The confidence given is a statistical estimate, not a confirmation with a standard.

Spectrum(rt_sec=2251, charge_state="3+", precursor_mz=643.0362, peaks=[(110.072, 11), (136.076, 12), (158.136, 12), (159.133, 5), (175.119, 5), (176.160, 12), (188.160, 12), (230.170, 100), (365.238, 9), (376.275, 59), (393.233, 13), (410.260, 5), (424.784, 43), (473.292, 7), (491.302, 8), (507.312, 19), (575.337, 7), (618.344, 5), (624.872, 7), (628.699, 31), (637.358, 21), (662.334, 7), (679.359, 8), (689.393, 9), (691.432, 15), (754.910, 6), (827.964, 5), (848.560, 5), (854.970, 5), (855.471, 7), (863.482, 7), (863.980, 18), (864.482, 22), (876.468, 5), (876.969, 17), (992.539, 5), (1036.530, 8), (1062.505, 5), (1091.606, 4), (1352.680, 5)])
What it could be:
1. [TMT6plex]-YR[Deamidated]EVWDK[TMT6plex]DK[TMT6plex] | probable
Mods: a TMT 6/10/11-plex tag on the N-terminus, citrullination on R2, a TMT 6/10/11-plex tag on K7 and a TMT 6/10/11-plex tag on K9; Formula: C80[13C]12H142N17[15N]3O24; Explained intensity: 56%; Source protein: Nebulin (Neb, A0A571BF58); Location: 4662-4670; Organism: Mus musculus; Observed mass: 1926.087 Da; Residues whose order the peaks leave open: W5-D6
Interpreted peaks: 136.076 imm Y | 230.170 cleaved tag | 365.238 a1 | 376.275 y1 | 393.233 b1 | 424.784 y3^2 | 473.292 y2-18 | 491.302 y2 | 575.337 y5^2 | 624.872 y6^2 | 637.358 prec-17^3 | 662.334 b3-17 | 679.359 b3 | 689.393 y7^2 | 848.560 y3 | 1062.505 b6-17

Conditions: Sample organism: Mus musculus. Proteome profiling of tibialis anterior muscle from wild-type C57BL/6 mice and two dystrophin-deficient Duchenne muscular dystrophy models (mdx and mdx52) at three ages, with three mice per group. Each age was analysed as one TMT10 set containing all three genotypes, then fractionated by peptide isoelectric focusing. Sample conditions: strain: C57BL/6 background; material: tibialis anterior muscle; health: mixed: healthy and Duchenne muscular dystrophy models; multiplexed genotypes: wild type, mdx, mdx52 (3 mice each); fraction: IEF fraction 57. The proteins were cleaved with trypsin. Mass spectrometer Q Exactive, fragmentation HCD.